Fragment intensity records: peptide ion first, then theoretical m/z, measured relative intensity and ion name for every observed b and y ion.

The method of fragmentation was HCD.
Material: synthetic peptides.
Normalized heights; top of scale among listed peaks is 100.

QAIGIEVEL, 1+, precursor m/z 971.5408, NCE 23
370.208 38 b4
612.335 42 b6
711.404 100 b7
772.445 67 y7
840.446 96 b8

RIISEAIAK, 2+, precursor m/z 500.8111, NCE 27
147.113 46 y1
218.150 70 y2
300.179 1 b5(2+)
331.234 8 y3
335.698 10 b6(2+)
383.277 2 b3
392.240 8 b7(2+)
402.271 17 y4
427.758 3 b8(2+)
470.309 2 b4
599.351 27 b5
618.346 2 y6
670.388 74 b6
731.430 4 y7
783.472 100 b7
844.514 6 y8
854.509 80 b8

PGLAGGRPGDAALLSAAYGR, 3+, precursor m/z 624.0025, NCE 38
155.081 100 b2
175.119 22 y1
232.140 8 y2
268.166 37 b3
339.203 8 b4
395.204 11 y3
439.728 8 b10(2+)
466.241 21 y4
475.246 10 b11(2+)
510.765 15 b12(2+)
537.278 25 y5
567.307 5 b13(2+)
609.347 4 b7
624.310 79 y6
631.330 5 y13(2+)
709.381 4 y14(2+)
737.394 41 y7
737.892 5 y15(2+)
738.402 16 b17(2+)
766.402 35 y16(2+)
801.921 65 y17(2+)
850.478 15 y8
858.463 27 y18(2+)
878.448 19 b10
886.974 86 y19(2+)
921.515 8 y9
949.485 7 b11
992.552 49 y10
1020.522 20 b12
1107.579 4 y11
1133.606 8 b13
1164.601 4 y12
1261.654 30 y13

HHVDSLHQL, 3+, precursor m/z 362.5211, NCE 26
132.102 16 y1
138.066 8 b2(2+)
187.600 3 b3(2+)
245.114 60 b4(2+)
260.160 6 y2
275.125 100 b2
288.630 6 b5(2+)
345.172 3 b6(2+)
374.194 11 b3
397.219 19 y3
413.701 21 b7(2+)
477.731 5 b8(2+)
489.220 9 b4
510.303 4 y4
576.253 10 b5
597.336 14 y5
689.337 28 b6
712.362 11 y6
826.395 4 b7

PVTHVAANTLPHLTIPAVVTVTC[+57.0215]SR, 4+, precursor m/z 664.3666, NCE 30
175.119 6 y1
197.128 5 b2
262.118 2 y4(2+)
262.151 4 y2
298.176 3 b3
311.652 4 y5(2+)
362.176 5 y6(2+)
411.711 5 y7(2+)
422.182 22 y3
435.235 5 b4
446.238 1 b9(2+)
522.631 2 b15(3+)
523.229 92 y4
534.303 11 b5
545.290 3 y10(2+)
551.306 2 b11(2+)
554.982 3 b16(3+)
578.661 2 b17(3+)
605.341 5 b6
611.684 2 b18(3+)
619.836 9 b12(2+)
622.298 58 y5
660.363 10 y18(3+)
676.378 17 b7
678.390 4 b20(3+)
723.345 100 y6
726.902 28 b14(2+)
783.444 54 b15(2+)
790.421 3 b8
822.414 29 y7
825.953 3 y15(2+)
831.970 6 b16(2+)
867.489 71 b17(2+)
891.468 5 b9
917.023 42 b18(2+)
921.482 4 y8
966.557 5 b19(2+)
1004.552 9 b10
1565.880 3 b15

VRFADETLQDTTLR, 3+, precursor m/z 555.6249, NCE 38
175.119 32 y1
237.645 1 b4(2+)
245.653 1 y4(2+)
256.177 9 b2
288.203 14 y2
295.158 2 b5(2+)
359.680 1 b6(2+)
389.251 17 y3
403.245 2 b3
474.282 10 b4
490.298 69 y4
589.309 89 b5
605.325 89 y5
718.352 63 b6
733.384 100 y6
819.400 62 b7
846.468 15 y7
932.484 10 b8
947.516 3 y8
1060.542 1 b9

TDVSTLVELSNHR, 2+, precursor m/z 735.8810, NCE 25
175.119 13 y1
217.082 26 b2
312.178 13 y2
316.150 24 b3
403.182 8 b4
426.221 20 y3
484.270 4 y8(2+)
504.230 9 b5
513.253 38 y4
534.793 11 y9(2+)
578.309 34 y10(2+)
617.314 27 b6
626.337 38 y5
627.844 45 y11(2+)
685.357 8 y12(2+)
716.383 13 b7
755.379 86 y6
845.425 9 b8
854.448 100 y7
958.509 5 b9
967.532 48 y8
1045.541 3 b10
1068.580 25 y9
1155.612 40 y10
1254.680 6 y11
1296.643 4 b12

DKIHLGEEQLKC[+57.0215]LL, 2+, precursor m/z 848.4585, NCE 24
244.129 4 b2
245.186 1 y2
357.213 9 b3
405.217 13 y3
494.272 12 b4
533.312 13 y4
582.306 1 b10(2+)
607.356 17 b5
646.354 11 b11(2+)
664.378 3 b6
670.356 12 y11(2+)
726.369 35 b12(2+)
782.911 100 b13(2+)
790.945 18 y13(2+)
793.420 5 b7
903.497 3 y7
922.463 4 b8
1032.539 2 y8
1050.521 5 b9
1089.561 13 y9
1163.605 12 b10
1202.645 7 y10
1291.700 11 b11
1339.704 5 y11